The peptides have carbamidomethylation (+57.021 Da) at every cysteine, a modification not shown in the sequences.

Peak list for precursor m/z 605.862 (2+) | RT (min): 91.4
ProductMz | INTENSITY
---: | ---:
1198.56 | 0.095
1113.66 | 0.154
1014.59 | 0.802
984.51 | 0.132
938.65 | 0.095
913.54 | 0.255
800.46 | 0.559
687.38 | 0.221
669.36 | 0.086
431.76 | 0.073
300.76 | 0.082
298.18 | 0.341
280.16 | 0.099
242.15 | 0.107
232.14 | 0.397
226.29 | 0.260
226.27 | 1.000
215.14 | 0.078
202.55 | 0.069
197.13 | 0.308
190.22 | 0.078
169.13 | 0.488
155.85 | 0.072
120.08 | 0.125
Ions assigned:
232.14 → y2 +GR
280.16 → y5 2+ +IVD
687.38 → y6 +Q
800.46 → y7 +L
913.54 → y8 +I
1014.59 → y9 +T
1113.66 → y10 +V
197.13 → b2 +PV
298.18 → b3 +T
669.36 → y6-H2O
169.13 → a2
215.14 → int TI
242.15 → int LQ
Interpretation: PVTILQIVDGR
Chance of being right: 0.99
Molecular formula: C54H95N15O16
Matched intensity: 65%
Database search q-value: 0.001

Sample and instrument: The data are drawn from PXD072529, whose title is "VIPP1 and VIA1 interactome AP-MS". The study's record names Synechocystis sp. PCC 6803 and Chlamydomonas reinhardtii. Conditions of this sample: extract: co-immunoprecipitation eluate, in-gel trypsin digest. The sample was digested using trypsin. Fragmentation | HCD.